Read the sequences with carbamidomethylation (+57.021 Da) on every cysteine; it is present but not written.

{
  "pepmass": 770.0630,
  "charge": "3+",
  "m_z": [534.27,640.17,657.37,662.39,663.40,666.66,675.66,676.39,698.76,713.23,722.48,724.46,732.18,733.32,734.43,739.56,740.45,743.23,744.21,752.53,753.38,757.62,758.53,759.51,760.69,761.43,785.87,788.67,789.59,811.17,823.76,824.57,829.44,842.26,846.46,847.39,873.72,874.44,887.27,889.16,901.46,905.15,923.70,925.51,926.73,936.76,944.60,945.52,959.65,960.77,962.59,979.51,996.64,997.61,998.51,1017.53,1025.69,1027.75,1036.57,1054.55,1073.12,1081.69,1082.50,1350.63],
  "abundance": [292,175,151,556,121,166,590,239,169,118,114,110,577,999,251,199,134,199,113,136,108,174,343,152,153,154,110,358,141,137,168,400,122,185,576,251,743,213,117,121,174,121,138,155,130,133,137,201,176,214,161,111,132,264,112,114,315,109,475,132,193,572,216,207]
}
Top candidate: SNGGFYLGSIGGPAAILAQNCIK
Certainty: secure, 99%
Chemical formula: C102H162N28O31S
Monoisotopic mass: 2307.1682 Da
Precursor error: -0.4 ppm
Backbone bonds with an ion: 10 of 22
Annotation:
y4	534.27
y5	662.39
y5 13C	663.40
b15 2+	675.66
b16 2+	732.18
y6	733.32
y6 13C	734.43
b17 2+	788.67
y7-NH3	829.44
y17 2+	842.26
y7	846.46
y7 13C	847.39
y18 2+	923.70
y8	959.65
b10-NH3	979.51
b10	996.64
y20 2+	1025.69
b22 2+	1081.69

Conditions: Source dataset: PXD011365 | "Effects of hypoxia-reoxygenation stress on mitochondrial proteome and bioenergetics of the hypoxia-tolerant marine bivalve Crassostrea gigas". This one is from Magallana gigas. Gill mitochondria isolated; total proteins separated by 1D PAGE and in-gel trypsin digested (LTQ Orbitrap Classic), or phosphoproteins enriched with Pro-Q Diamond, short 1D PAGE cleanup, in-gel digestion, StageTips; C18 nanoLC, data-dependent CID MS/MS on LTQ Orbitrap Velos. Sample conditions: material: gill mitochondria; extract: phosphoprotein-enriched mitochondrial proteins. The enzyme used for digestion was trypsin. The fragment scans are low resolution (about ±0.5 m/z).